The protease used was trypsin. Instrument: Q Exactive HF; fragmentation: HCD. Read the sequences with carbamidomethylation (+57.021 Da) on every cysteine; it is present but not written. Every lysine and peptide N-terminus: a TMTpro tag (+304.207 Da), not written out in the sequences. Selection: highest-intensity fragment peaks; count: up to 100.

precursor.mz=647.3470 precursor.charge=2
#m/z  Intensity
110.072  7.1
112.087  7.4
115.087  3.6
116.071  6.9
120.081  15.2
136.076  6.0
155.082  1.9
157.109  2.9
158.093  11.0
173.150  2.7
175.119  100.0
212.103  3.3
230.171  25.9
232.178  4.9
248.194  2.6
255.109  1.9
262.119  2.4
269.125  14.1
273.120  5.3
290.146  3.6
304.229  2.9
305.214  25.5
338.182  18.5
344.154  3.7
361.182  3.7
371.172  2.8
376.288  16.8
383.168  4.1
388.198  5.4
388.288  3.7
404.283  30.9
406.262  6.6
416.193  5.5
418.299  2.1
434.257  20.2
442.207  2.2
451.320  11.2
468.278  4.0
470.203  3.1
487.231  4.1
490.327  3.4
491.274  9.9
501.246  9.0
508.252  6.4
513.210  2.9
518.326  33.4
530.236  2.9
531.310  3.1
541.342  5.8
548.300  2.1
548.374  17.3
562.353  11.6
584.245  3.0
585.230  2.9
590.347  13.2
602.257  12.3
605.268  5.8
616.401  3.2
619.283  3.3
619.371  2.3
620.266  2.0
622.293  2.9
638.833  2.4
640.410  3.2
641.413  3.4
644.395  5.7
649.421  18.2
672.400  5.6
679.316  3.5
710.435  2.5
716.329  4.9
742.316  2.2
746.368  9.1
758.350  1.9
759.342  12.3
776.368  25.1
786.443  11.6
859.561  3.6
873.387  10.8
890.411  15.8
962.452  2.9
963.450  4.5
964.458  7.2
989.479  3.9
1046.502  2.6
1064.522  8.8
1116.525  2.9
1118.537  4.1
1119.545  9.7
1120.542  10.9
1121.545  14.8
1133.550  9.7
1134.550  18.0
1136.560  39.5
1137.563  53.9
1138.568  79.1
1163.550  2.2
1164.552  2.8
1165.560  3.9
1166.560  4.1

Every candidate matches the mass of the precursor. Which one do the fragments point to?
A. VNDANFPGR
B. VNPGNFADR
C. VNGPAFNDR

B, peptide VNPGNFADR. Matched fragment ions of the b and y series: 5 for A, 12 for B and 8 for C.

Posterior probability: 99%
Assignments: 112.087 immonium R-NH3; 120.081 immonium F; 157.109 y1-H2O; 158.093 y1-NH3; 175.119 y1; 269.125 int NPG; 273.120 y2-NH3; 290.146 y2; 305.214 cleaved tag; 344.154 y3-NH3; 361.182 y3; 376.288 a1; 383.168 int NPGN; 404.283 b1; 416.193 int PGNF; 487.231 int PGNFA; 490.327 a2; 508.252 y4; 518.326 b2; 602.257 int PGNFAD; 605.268 y5-NH3; 622.293 y5; 638.833 precursor-NH3++; 672.400 b4; 679.316 y6; 759.342 y7-NH3; 776.368 y7; 786.443 b5; 873.387 y8-NH3; 890.411 y8